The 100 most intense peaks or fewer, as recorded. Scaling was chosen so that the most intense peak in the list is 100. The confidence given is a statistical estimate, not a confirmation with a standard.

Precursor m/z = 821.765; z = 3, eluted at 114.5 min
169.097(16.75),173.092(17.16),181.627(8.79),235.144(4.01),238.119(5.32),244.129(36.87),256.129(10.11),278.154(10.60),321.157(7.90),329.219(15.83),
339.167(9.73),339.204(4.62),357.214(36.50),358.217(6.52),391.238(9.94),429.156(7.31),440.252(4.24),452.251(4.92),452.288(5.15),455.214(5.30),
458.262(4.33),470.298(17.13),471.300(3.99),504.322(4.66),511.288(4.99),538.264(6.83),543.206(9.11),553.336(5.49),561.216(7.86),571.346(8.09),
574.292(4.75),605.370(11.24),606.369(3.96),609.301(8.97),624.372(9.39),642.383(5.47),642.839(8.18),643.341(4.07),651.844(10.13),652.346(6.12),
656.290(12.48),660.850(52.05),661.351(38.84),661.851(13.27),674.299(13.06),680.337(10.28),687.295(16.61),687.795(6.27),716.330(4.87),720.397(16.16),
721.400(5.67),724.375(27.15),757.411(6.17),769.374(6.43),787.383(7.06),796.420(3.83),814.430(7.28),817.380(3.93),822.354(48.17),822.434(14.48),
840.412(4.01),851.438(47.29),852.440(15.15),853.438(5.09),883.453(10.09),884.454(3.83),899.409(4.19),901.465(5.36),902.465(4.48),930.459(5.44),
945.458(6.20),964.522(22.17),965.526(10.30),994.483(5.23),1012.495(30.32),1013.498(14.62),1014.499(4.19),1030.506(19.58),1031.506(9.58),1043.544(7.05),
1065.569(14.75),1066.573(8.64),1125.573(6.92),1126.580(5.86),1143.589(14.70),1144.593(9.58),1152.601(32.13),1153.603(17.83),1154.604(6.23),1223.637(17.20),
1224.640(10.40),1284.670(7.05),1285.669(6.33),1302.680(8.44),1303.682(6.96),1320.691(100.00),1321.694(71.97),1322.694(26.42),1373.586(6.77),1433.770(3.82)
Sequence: TAAIITADGSEIPASTLMDTLLMK
Match probability: 0.99
Calculated monoisotopic mass: 2462.2648 Da
Explained intensity: 74%
Precursor neutral mass: 2462.273 Da
Order taken from the database: T1-A2, M23-K24
Fragment ions: 1320.69 (y_12), 1321.69 (y_12 iso1), 660.85 (y_12++), 851.44 (y_7), 661.35 (y_12++ iso1), 244.13 (b_3), 357.21 (b_4), 1152.60 (y_10), 1012.50 (b_11-H2O), 1322.69 (y_12 iso2), 964.52 (y_8), 1030.51 (b_11), 1153.60 (y_10 iso1), 1223.64 (y_11), 173.09 (b_2), 470.30 (b_5), 169.10 (int PA), 720.40 (y_6), 329.22 (a_4), 852.44 (y_7 iso1), 1065.57 (y_9), 1143.59 (b_12), 1013.50 (b_11-H2O iso1), 661.85 (y_12++ iso2), 605.37 (y_5), 278.15 (y_2), 1224.64 (y_11 iso1), 965.53 (y_8 iso1), 651.84 (y_12-H2O++), 256.13 (int PAS), 883.45 (b_10-H2O), 391.24 (y_3), 1031.51 (b_11 iso1), 1144.59 (b_12 iso1), 624.37 (b_7-H2O), 1066.57 (y_9 iso1), 1302.68 (y_12-H2O), 571.35 (b_6), 814.43 (b_9), 1303.68 (y_12-H2O iso1), 1125.57 (b_12-H2O), 358.22 (int LLM), 1154.60 (y_10 iso2), 757.41 (b_8), 652.35 (y_12-H2O++ iso1), 1126.58 (b_12-H2O iso1), 721.40 (y_6 iso1), 553.34 (b_6-H2O), 642.38 (b_7), 901.47 (b_10), 238.12 (int PAS-H2O), 452.29 (b_5-H2O), 853.44 (y_7 iso2), 504.32 (y_4), 339.20 (b_4-H2O), 902.47 (b_10 iso1), 1014.50 (b_11-H2O iso2), 471.30 (b_5 iso1), 606.37 (y_5 iso1), 796.42 (b_9-H2O), 884.45 (b_10-H2O iso1), 1433.77 (y_13)

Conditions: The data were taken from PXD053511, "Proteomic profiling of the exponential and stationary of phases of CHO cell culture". Species sampled: Cricetulus griseus. Sample details: strain: CHO-K1GS (non-antibody producing); material: cell pellet; medium: CD FortiCHO with 4 mM L-glutamine; treatment: cycloheximide before harvest; dose: 100 µg/ml for 5 min; time: 96 h (exponential phase). For digestion, trypsin was used. Precursors were fragmented using HCD; instrument: Orbitrap Eclipse.